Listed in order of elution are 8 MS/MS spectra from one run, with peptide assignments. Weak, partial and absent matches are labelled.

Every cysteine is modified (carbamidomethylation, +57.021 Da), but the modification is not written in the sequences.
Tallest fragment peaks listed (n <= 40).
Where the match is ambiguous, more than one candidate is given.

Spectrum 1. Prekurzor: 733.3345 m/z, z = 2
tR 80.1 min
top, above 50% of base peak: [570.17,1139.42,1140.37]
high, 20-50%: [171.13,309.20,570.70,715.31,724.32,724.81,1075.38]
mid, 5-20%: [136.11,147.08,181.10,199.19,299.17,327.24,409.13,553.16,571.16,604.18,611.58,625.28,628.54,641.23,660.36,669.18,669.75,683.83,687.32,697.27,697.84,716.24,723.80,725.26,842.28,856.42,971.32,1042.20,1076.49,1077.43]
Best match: AGPTPAEEVM[Oxidation]EYR 0.99
Elemental formula: C62H96N16O23S | Order taken from the database: P3-T4, E8-R13
Ion assignments:
immonium Y: 136.11
a4: 299.17
b4-H2O: 309.20
b4: 327.24
y9²⁺: 570.17
y11²⁺: 669.18
y12²⁺: 697.84
precursor-H2O²⁺: 724.32
y6: 842.28
y7: 971.32
y8: 1042.20
y9: 1139.42
y9 isotope: 1140.37

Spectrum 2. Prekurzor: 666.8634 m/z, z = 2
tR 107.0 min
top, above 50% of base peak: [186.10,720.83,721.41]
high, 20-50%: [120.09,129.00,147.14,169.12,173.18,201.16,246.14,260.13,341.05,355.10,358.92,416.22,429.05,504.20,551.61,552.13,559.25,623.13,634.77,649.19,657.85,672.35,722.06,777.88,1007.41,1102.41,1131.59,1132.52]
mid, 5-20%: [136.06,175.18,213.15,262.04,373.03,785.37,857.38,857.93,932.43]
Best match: VTAEM[Oxidation]LLQNAVK 0.99
Elemental formula: C57H101N15O19S | Order taken from the database: V1-T2, A3-E4, Q8-A10
Ion assignments:
y1-H2O: 129.00
y1: 147.14
a2: 173.18
b2: 201.16
y2: 246.14
y5: 559.25
precursor-H2O²⁺: 657.85
y6: 672.35
y7: 785.37
y8: 932.43
y10: 1132.52

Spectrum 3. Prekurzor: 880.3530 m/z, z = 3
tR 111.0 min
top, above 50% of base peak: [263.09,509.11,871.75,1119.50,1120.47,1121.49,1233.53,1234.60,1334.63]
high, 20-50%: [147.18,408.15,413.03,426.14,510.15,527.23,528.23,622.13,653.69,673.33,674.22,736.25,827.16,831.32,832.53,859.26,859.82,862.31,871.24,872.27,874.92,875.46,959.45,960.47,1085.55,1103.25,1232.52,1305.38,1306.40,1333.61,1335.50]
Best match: GEPYM[Oxidation]SIQPAEDPDDYDDGFSM[Oxidation]K 0.60; anything else 0.40
Ion assignments:
y1: 147.18
y7²⁺: 408.15
y11²⁺: 653.69
b15²⁺: 831.32
y15²⁺: 859.26
y11: 1305.38
y11 isotope: 1306.40
b12: 1334.63
b12 isotope: 1335.50

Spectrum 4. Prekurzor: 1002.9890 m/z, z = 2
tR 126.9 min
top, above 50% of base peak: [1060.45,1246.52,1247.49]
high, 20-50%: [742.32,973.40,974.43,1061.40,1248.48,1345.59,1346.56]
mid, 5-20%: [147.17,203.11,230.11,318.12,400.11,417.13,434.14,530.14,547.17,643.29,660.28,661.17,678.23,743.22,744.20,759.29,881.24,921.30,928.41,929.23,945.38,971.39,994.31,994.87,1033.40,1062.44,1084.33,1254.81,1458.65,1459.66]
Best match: DNLGM[Oxidation]LVWSPNQSLSEAK 0.99
Elemental formula: C86H137N23O30S | Order taken from the database: D1-N2, L3-G4, M5-L6, P10-L14, S15-A17
Ion assignments:
y1: 147.17
b2: 230.11
b4: 400.11
y4-NH3: 417.13
y4: 434.14
b5-NH3: 530.14
b5 or y5: 547.17
b6-NH3: 643.29
b6: 660.28
b7-NH3: 742.32
b7-NH3 isotope: 743.22
b7: 759.29
b8-NH3: 928.41
b8: 945.38
y9: 973.40
y9 isotope: 974.43
precursor-NH3²⁺: 994.87
y10: 1060.45
y10 isotope: 1061.40
y11: 1246.52
y11 isotope: 1247.49
y12: 1345.59
y13 or b13: 1458.65

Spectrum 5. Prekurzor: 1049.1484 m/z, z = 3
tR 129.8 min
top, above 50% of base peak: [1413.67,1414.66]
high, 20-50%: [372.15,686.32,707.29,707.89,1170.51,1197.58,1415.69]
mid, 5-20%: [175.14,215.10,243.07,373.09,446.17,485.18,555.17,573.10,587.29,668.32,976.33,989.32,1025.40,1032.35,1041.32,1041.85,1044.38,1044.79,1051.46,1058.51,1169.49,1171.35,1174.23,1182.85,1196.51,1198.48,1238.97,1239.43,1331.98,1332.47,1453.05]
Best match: LEELWLDRNPM[Oxidation]CDNFGDQSSYISAIR 0.90
Elemental formula: C135H205N37O46S2 | Order taken from the database: L1-E2, W5-N9, P10-M11, C12-F15, G16-I22, S23-I25
Ion assignments:
y1: 175.14
a2: 215.10
b2: 243.07
b3: 372.15
y4: 446.17
b4: 485.18
b11²⁺: 707.29
y17²⁺: 989.32
b9: 1169.49
y11: 1196.51
b11: 1413.67
b11 isotope: 1414.66

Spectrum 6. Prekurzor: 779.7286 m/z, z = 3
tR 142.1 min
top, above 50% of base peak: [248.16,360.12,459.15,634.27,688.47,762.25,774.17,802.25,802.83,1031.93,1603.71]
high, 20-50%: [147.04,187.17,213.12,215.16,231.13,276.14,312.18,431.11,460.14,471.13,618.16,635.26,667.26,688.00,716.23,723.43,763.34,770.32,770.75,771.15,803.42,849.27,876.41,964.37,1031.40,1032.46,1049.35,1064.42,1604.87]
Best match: QFPDFVPVDIDTDTIPFKDK 0.90
Elemental formula: C109H161N23O34 | Order taken from the database: Q1-F2, D4-V6, P7-D11, D13-I15, P16-D19
Ion assignments:
y1: 147.04
b3²⁺: 187.17
a2: 248.16
b2: 276.14
b4-NH3: 471.13
y5: 634.27
b12²⁺: 688.00
b6-H2O: 716.23
y14²⁺: 802.83
y18²⁺: 1031.93
y9: 1064.42
y14: 1603.71
y14 isotope: 1604.87

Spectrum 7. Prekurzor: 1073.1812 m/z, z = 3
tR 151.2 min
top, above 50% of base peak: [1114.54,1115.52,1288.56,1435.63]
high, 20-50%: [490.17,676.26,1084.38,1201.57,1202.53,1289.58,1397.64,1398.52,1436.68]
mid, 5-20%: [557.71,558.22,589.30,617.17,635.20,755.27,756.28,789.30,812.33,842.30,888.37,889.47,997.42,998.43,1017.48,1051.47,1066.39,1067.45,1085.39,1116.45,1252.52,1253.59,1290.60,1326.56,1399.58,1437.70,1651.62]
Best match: ELPASEGGAGQSPADSGASLFSSPEVLSVWER 0.90
Elemental formula: C139H213N37O51 | Order taken from the database: E1-A9, G10-Q11, P13-A14, D15-L20, W30-R32
Ion assignments:
y3: 490.17
y9²⁺: 557.71
y4: 589.30
y5: 676.26
y6: 789.30
b9: 812.33
y7: 888.37
b11: 997.42
b11 isotope: 998.43
y8: 1017.48
b12-H2O: 1066.39
b12: 1084.38
b12 isotope: 1085.39
y9: 1114.54
y9 isotope: 1115.52
y10: 1201.57
y10 isotope: 1202.53
b14: 1252.52
b14 isotope: 1253.59
y11: 1288.56
y11 isotope: 1289.58
y12: 1435.63
y12 isotope: 1436.68
b19-H2O: 1651.62

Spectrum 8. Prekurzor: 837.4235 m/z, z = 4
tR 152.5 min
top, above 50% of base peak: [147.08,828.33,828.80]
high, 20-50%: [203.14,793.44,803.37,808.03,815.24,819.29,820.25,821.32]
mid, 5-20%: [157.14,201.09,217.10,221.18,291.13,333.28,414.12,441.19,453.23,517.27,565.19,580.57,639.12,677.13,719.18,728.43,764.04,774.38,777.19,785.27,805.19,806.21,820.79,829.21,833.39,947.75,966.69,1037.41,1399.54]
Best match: SPQGPGGGGINVQEILTSIM[Oxidation]GSPNSHPSEELLK 0.45; anything else 0.55
Ion assignments:
y1: 147.08
b3²⁺ or a2: 157.14
b7²⁺: 291.13
b9-H2O: 677.13
b17²⁺: 803.37
b10: 808.03
y7: 815.24
y15²⁺: 828.33

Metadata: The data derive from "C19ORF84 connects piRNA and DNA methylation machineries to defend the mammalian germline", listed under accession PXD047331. Taxonomy: Mus musculus. The digesting enzyme was trypsin. The instrument in this experiment was Orbitrap Fusion Lumos; ions were fragmented by HCD. Low-resolution MS/MS; allow 0.5 m/z on fragment masses.